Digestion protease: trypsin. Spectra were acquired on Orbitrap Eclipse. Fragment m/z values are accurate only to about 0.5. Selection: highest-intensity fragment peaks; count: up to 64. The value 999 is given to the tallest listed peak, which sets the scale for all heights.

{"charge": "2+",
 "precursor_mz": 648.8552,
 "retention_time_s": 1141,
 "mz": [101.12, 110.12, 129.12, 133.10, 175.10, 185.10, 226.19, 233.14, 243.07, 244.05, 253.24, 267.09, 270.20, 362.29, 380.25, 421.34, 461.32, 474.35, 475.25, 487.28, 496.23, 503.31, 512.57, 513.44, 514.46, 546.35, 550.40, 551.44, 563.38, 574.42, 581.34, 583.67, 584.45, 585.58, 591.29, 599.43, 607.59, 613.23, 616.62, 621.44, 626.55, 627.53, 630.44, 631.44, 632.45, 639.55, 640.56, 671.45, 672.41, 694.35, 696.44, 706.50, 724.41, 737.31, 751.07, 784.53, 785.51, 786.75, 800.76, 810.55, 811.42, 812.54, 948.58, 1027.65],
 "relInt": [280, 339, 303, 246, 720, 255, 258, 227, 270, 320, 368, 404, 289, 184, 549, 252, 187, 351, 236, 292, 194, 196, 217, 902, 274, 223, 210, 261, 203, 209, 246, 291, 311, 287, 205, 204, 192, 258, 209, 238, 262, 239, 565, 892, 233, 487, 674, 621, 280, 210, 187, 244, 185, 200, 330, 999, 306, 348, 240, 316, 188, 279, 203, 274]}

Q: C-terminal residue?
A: It is arginine (R).

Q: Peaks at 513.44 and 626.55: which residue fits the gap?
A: The peaks are 113.11 apart, matching leucine or isoleucine (L/I) with residue mass 113.08.

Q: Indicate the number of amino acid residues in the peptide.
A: Residues: 11.

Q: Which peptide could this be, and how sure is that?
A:
- LRQDLPSPNTR, 0.99

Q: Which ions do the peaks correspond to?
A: 175.10: y1, 253.24: b2-NH3, 270.20: b2, 380.25: b3-H2O, 487.28: y4, 496.23: b4-NH3, 513.44: b4, 514.46: b4 iso1, 574.42: y5, 626.55: b5, 639.55: parent-H2O++, 671.45: y6, 672.41: y6 iso1, 706.50: b6-NH3, 784.53: y7, 785.51: y7 iso1, 810.55: b7, 811.42: b7 iso1, 1027.65: y9